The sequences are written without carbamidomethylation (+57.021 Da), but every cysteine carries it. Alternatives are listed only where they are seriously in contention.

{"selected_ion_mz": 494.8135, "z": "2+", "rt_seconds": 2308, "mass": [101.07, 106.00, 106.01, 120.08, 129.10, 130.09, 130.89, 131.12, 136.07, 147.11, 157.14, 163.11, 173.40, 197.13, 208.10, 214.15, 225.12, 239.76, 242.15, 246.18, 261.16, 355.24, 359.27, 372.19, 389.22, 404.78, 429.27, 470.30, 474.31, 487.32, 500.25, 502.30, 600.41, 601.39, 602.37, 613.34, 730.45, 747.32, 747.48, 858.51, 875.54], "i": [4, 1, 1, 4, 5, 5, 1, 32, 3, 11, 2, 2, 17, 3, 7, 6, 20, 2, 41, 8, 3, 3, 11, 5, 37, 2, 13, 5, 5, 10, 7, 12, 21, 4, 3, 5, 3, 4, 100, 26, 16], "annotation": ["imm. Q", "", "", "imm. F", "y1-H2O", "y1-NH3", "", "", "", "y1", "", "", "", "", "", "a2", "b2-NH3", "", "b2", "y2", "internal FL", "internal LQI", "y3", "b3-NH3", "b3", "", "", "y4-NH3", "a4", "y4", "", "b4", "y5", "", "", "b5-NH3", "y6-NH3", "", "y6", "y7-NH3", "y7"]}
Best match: LQFLQIVK
Match probability: 99%
Calculated mass: 987.6117 Da; Precursor error: +0.8 ppm; Intensity explained: 78%; Bond coverage: 7 of 7; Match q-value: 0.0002; Protein match: Penicillin-binding protein 4 (pbpE, A0A0D8FQP7); Protein positions: 484-491; Organism: Ferrimicrobium acidiphilum; Observed mass: 987.612 Da; Order taken from the database: none

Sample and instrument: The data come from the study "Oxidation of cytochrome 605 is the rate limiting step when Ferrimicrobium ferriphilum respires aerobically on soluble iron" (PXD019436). The sample material stems from Ferrimicrobium acidiphilum DSM 19497. The sample: run type: fraction series; strain: DSM 19497; material: cells; fraction: basic reverse phase fraction 03. Protein cleavage by trypsin. Acquired on Orbitrap Fusion with HCD.